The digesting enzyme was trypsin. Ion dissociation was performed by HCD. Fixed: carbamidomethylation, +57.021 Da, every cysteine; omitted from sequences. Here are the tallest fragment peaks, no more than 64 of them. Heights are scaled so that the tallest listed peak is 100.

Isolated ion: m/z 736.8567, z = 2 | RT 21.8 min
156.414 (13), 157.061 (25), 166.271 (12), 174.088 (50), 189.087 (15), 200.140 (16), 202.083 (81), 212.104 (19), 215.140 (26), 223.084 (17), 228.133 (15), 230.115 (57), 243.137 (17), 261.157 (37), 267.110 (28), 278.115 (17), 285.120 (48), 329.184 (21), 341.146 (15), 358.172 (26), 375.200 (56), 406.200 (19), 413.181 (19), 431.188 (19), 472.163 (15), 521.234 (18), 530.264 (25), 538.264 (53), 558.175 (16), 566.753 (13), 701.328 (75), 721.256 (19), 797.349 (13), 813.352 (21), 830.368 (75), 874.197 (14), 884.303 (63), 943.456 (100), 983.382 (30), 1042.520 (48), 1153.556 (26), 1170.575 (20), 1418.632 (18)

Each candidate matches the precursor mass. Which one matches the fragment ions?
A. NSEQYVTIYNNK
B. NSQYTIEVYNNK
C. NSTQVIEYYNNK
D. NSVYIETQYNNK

The peptide is NSTQVIEYYNNK (C). For the b and y ions, the match counts are 4 for A, 4 for B, 11 for C and 4 for D.

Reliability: 99%
Annotation: 261.16 is y_2, 375.20 is y_3, 538.26 is y_4, 701.33 is y_5, 830.37 is y_6, 943.46 is y_7, 1042.52 is y_8, 1170.58 is y_9, 202.08 is b_2, 431.19 is b_4, 530.26 is b_5, 358.17 is y_3-NH3, 521.23 is y_4-NH3, 813.35 is y_6-NH3, 1153.56 is y_9-NH3, 285.12 is b_3-H2O, 413.18 is b_4-H2O, 174.09 is a_2, 189.09 is internal-ST, 200.14 is internal-QV-CO, 212.10 is internal-TQ-H2O, 215.14 is internal-IE-CO, 228.13 is internal-QV, 230.12 is internal-TQ, 243.14 is internal-IE, 278.12 is internal-YN, 329.18 is internal-TQV, 406.20 is internal-IEY